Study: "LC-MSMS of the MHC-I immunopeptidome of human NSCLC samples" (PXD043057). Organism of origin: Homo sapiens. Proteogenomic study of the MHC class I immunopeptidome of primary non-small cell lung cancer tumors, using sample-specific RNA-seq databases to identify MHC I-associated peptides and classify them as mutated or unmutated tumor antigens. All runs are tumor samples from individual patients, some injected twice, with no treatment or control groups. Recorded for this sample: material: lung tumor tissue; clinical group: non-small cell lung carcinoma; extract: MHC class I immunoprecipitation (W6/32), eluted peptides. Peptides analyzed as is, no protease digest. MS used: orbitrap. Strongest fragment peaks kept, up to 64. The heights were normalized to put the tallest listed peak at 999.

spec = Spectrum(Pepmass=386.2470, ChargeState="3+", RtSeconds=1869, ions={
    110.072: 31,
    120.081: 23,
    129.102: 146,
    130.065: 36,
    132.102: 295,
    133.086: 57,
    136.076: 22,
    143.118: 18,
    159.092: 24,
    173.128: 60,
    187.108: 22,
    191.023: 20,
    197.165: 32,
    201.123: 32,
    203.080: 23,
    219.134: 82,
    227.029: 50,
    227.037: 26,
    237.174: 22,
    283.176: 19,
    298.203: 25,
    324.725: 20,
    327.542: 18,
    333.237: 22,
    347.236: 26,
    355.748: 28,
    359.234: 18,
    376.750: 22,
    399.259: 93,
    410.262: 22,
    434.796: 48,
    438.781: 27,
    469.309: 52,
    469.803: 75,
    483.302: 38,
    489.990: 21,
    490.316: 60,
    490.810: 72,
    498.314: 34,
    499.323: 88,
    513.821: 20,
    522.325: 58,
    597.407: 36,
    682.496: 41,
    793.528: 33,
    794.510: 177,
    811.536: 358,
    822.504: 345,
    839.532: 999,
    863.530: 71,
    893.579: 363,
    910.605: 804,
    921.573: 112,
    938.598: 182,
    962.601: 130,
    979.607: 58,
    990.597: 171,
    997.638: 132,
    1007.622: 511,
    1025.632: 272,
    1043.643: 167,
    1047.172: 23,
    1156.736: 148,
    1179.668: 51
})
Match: RRRKIEVSL (confidence 0.99)
Modifications: none; Calculated monoisotopic mass: 1155.7200 Da; Mass error: -0.7 ppm; Intensity explained: 61%; Bonds covered: 6 of 8; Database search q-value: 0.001; Organism: Homo sapiens; Measured neutral mass: 1155.719 Da
Ion assignments:
132.102: y1
219.134: y2
469.309: b3
597.407: b4
355.748: b5++
839.532: b6
938.598: b7
469.803: b7++
1025.632: b8
201.123: y2-H2O
347.236: b5-NH3++
822.504: b6-NH3
921.573: b7-NH3
1007.622: b8-H2O
811.536: a6
910.605: a7
997.638: a8
187.108: int VS